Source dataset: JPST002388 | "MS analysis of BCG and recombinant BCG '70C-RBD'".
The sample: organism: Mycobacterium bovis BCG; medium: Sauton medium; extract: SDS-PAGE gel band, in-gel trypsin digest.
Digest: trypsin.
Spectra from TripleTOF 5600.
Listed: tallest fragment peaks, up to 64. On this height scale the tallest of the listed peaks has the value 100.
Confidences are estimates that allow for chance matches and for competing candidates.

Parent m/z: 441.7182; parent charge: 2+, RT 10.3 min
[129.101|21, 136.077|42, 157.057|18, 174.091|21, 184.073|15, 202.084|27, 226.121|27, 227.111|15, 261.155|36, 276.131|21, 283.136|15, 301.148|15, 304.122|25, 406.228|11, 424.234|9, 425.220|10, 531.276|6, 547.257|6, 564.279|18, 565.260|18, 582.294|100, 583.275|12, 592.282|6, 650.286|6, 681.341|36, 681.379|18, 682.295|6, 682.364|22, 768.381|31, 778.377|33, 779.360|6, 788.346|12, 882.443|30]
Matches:
  NSVGTYNK - 0.99
PTMs: none
Precursor mass error: -2.8 ppm
Intensity explained: 58%
Bond coverage: 5 of 7
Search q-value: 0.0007
Precursor neutral mass: 881.422 Da
Stretches of unproven order: G4-T5, N7-K8
Fragment ions: 261.155 (y2), 424.234 (y3), 582.294 (y5), 681.341 (y6), 768.381 (y7), 202.084 (b2), 301.148 (b3), 129.101 (y1-H2O), 564.279 (y5-H2O), 565.260 (y5-NH3), 184.073 (b2-H2O), 283.136 (b3-H2O), 174.091 (a2), 136.077 (Imm-Y)